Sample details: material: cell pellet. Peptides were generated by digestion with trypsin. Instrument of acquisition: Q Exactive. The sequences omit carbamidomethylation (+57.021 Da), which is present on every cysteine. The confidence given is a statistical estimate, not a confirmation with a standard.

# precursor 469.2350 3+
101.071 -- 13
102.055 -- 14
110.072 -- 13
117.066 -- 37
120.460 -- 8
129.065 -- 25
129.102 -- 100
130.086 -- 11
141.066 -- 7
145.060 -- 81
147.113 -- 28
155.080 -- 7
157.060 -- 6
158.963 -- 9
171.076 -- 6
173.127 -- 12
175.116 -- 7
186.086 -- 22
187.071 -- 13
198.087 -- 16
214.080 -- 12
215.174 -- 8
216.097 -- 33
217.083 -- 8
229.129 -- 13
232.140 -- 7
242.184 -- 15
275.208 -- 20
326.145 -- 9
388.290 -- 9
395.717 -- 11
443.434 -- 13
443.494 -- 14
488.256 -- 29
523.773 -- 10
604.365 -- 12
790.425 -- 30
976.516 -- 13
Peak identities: y1 +K 147.11, y2 +K 275.21, y3 +I 388.29, y5 +SE 604.37, y7 +GE 790.43, y7++ 395.72, y10++ +GGA 488.26, y11++ +A 523.77, b2 +GS 145.06, y1-H2O 129.10, y1-NH3 130.09, b3-H2O 214.08, a2 117.07, internal-GA-CO 101.07, internal-GA 129.07, internal-AGG 186.09, internal-GE 187.07, internal-SGA-H2O 198.09, internal-SGA 216.10, internal-ES 217.08, internal-IK 242.18, Imm-E 102.06
Proposed peptides:
#1 GSSGAAGGAGESEIKK - 0.99
Mods: none
Elemental formula: C56H96N18O24
Precursor mass error: -0.9 ppm
Matched intensity: 78%
Bonds covered: 8 of 15
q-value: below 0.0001
Protein match: DUF5940 domain-containing protein (HMPREF9195_01244, A0AA87TGM3)
Location: 481-496
Measured neutral mass: 1404.683 Da